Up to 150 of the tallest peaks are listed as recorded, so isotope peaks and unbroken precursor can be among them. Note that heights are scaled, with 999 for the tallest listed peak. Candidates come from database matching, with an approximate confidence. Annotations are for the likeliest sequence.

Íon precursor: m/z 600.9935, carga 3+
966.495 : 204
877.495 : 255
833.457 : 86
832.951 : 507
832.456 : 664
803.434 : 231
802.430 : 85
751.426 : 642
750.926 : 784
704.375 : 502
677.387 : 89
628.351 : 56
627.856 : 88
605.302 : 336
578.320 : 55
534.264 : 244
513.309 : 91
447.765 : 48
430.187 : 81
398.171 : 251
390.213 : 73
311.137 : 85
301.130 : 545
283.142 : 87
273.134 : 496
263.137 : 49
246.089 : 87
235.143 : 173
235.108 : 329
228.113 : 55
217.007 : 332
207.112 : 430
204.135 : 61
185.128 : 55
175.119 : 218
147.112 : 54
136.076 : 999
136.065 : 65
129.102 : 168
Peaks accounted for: 136.076: Imm-Y, 175.119: y_1, 185.128: int AL, 273.134: a_2, 283.142: int YF-28, 301.130: b_2, 311.137: int YF, 430.187: b_3-18, 447.765: y_8^2, 513.309: y_5, 578.320: y_10^2, 627.856: y_11^2, 628.351: y_11^2 13C, 677.387: y_12^2, 750.926: y_13^2, 751.426: y_13^2 13C, 832.456: y_14^2, 832.951: y_14^2 13C, 833.457: y_14^2 13C2, 877.495: y_8-17
Putative IDs:
1) HYFVVNFPQRPGALR (confident, 99%)
Modifications: none
Molecular formula: C85H125N25O19
Theoretical neutral mass: 1799.9584 Da
Organism: Streptococcus mutans
Order not fixed by the main ion series: N6-F7, P8-R10, P11-L14
Probable second peptide in the scan: AYYVVAGSWGK (2+), giving 147.112: y_1, 204.135: y_2, 235.108: b_2, 390.213: y_3, 398.171: b_3, 534.264: y_5, 605.302: y_6, 704.375: y_7, 803.434: y_8

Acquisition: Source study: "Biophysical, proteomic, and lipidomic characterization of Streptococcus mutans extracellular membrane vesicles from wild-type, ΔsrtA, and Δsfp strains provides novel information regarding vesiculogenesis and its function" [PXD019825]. Species sampled: Streptococcus mutans serotype C. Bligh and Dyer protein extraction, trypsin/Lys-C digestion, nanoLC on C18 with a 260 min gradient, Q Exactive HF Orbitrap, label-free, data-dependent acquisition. Conditions of this sample: material: cytoplasmic membrane; medium: Terleckyj defined medium; genotype: sfp deletion. Cleavage enzyme: trypsin. Spectra from Q Exactive HF.